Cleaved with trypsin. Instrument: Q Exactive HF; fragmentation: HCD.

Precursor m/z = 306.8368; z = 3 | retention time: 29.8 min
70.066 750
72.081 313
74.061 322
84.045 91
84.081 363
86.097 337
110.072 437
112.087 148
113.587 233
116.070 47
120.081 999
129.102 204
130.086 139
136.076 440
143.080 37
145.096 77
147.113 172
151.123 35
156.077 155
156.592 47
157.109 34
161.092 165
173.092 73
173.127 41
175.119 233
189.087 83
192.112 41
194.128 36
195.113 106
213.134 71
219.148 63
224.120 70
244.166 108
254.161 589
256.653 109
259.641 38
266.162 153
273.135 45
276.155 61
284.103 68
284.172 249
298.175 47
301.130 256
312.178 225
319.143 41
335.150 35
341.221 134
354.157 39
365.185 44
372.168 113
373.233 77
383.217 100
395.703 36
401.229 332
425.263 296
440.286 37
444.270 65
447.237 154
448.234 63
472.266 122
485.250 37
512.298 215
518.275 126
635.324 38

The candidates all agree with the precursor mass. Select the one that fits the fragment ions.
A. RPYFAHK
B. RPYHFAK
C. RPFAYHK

C

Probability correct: 99%
Annotated peaks: 70.066 P immonium; 74.061 y1^2; 84.081 K-NH3 immonium; 110.072 H immonium; 112.087 R-NH3 immonium; 120.081 F immonium; 129.102 y1-H2O; 130.086 y1-NH3; 136.076 Y immonium; 147.113 y1; 192.112 b3-H2O^2; 224.120 y3^2; 254.161 b2; 259.641 y4^2; 266.162 y2-H2O; 273.135 int(YH-CO); 284.172 y2; 301.130 int(YH); 372.168 int(AYH); 373.233 a3; 383.217 b3-H2O; 401.229 b3; 444.270 a4; 447.237 y3; 472.266 b4; 518.275 y4; 635.324 b5